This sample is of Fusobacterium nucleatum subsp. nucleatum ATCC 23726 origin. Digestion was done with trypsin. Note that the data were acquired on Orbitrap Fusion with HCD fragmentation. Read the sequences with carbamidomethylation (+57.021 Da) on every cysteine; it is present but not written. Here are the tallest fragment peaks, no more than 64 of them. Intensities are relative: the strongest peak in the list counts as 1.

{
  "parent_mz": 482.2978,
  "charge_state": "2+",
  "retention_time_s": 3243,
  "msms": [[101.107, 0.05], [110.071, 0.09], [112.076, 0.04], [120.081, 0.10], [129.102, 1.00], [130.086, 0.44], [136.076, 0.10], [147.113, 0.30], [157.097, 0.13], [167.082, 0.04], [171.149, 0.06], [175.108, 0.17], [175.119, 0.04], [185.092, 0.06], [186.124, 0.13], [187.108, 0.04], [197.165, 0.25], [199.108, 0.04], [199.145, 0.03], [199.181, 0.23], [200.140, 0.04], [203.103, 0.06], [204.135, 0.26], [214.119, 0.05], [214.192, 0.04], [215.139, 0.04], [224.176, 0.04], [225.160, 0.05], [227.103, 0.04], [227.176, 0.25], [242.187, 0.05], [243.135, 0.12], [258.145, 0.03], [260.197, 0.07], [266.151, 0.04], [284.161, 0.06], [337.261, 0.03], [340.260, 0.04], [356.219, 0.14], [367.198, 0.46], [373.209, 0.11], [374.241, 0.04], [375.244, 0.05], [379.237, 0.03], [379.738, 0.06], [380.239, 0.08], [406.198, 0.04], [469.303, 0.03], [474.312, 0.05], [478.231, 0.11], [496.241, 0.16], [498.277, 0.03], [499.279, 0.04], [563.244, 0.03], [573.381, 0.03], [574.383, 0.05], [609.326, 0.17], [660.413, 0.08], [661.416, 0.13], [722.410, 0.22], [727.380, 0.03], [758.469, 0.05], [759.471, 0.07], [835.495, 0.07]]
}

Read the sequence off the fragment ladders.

Charge 2+ and m/z 482.2978 put the neutral mass of the precursor at 962.581 Da.

The y ions, taken from the C-terminus, build up from water plus a proton (19.018):
y1 147.113: +128.095 = K
y2 204.135: +57.022 = G
y3 367.198: +163.063 = Y
y4 496.241: +129.043 = E
y5 609.326: +113.085 = L/I
y6 722.410: +113.084 = L/I
y7 835.495: +113.085 = L/I
From: last y ion; to: whole peptide (MH+); difference: 128.09 = K

Calculated mass 962.580 Da; matched peptide KIILEYGK. These steps cannot tell L from I.

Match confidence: very high
Explained peaks:
129.102	y1-H2O
367.198	y3
130.086	y1-NH3
147.113	y1
204.135	y2
722.410	y6
609.326	y5
496.241	y4
356.219	internal ILE
186.124	y2-H2O
478.231	y4-H2O
136.076	immonium Y
835.495	y7
101.107	a1
225.160	b2-NH3
242.187	b2
224.176	b2-H2O
214.192	a2
187.108	y2-NH3
340.260	internal IIL
406.198	internal LEY
469.303	internal IILE
337.261	b3-H2O